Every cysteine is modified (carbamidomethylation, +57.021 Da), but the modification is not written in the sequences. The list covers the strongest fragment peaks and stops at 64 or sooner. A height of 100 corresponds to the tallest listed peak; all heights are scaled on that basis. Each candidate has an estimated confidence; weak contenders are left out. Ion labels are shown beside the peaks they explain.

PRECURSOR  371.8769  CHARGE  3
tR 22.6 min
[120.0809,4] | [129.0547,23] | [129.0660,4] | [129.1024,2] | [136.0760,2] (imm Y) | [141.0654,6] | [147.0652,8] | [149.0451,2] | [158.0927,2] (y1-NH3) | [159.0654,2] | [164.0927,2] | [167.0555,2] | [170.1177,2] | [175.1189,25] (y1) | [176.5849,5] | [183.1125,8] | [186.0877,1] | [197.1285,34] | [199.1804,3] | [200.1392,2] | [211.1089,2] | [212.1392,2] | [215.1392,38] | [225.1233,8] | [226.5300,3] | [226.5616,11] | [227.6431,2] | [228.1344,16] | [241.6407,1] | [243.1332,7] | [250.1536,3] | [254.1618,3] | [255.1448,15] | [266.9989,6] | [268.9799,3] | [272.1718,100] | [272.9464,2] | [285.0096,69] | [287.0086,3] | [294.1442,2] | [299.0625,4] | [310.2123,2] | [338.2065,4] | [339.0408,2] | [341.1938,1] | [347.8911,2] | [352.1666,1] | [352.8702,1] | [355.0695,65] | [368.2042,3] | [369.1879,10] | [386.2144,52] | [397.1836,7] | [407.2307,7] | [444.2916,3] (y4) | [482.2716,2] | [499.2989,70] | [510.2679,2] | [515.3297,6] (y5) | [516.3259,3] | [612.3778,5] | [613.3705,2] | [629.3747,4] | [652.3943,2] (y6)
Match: IGQYHAVGIR, 0.90
Chemical formula: C50H80N16O13 | Theoretical neutral mass: 1112.6091 Da | Precursor mass error: -0.2 ppm | Share of listed intensity explained: 6% | Measured neutral mass: 1112.609 Da

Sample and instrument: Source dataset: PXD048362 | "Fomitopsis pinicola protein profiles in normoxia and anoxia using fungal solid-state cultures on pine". Sample origin: Fomitopsis pinicola. Protein digestion was performed with trypsin. The instrument was Orbitrap Exploris 480.